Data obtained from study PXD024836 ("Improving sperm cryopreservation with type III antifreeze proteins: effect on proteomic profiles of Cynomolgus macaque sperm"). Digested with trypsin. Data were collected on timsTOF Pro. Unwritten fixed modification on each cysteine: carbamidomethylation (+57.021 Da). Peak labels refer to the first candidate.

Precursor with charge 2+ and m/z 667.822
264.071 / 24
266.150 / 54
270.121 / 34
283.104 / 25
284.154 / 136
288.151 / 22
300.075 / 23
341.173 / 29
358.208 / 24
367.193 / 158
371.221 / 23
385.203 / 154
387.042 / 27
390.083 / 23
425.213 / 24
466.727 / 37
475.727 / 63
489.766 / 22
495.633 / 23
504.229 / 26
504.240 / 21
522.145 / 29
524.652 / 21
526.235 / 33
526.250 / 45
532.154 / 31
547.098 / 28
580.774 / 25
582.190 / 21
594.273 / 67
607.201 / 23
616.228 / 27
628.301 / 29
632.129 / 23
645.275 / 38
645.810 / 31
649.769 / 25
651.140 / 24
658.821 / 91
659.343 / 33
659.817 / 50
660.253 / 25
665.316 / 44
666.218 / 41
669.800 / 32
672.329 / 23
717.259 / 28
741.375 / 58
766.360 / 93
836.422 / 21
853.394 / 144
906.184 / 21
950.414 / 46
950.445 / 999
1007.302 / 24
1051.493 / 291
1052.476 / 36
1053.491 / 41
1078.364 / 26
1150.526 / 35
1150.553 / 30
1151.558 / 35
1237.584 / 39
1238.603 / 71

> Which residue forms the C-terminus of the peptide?
Arginine [R].

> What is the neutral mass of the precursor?
1333.629 Da, the result of (m/z minus 1.00728) times 2.

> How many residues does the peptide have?
14 residues long.

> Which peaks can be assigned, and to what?
950.445: y10; 1051.493: y11; 367.193: b4-H2O; 385.203: b4; 853.394: y9; 284.154: b3; 766.360: y8; 658.821: parent-H2O^2+; 594.273: y6; 475.727: y10^2+; 741.375: b8; 266.150: b3-H2O; 526.250: y11^2+; 665.316: y7; 1237.584: y13; 466.727: y10-H2O^2+; 1151.558: y12 isotope; 1150.553: y12; 288.151: int. SVT

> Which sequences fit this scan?
PSVTPSTAGSSSTR (confidence 99%)

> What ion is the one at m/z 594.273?
m/z 594.273 = y6; the last 6 residues (GSSSTR), charge 1+.